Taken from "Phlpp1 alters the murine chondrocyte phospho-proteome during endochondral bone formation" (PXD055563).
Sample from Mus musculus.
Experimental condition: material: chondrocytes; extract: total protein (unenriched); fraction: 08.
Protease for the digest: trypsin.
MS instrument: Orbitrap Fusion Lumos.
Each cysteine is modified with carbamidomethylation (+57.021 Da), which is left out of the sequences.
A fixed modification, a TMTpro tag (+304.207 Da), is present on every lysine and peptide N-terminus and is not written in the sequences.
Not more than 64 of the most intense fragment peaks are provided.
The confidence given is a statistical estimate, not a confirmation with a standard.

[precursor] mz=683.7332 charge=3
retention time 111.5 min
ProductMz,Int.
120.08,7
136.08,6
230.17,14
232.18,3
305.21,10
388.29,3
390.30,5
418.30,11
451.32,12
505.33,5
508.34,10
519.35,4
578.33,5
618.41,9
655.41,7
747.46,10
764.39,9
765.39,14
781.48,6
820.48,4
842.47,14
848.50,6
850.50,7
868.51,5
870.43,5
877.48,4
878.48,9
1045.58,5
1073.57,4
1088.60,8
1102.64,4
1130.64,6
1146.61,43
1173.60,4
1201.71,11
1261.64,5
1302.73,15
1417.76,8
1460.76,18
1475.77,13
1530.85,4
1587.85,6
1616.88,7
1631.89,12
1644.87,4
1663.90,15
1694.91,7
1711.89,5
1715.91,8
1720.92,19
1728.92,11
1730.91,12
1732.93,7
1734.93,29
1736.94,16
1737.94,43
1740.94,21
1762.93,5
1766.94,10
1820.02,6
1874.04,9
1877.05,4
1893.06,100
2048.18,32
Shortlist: no peptide assigned
Observed mass: 2048.178 Da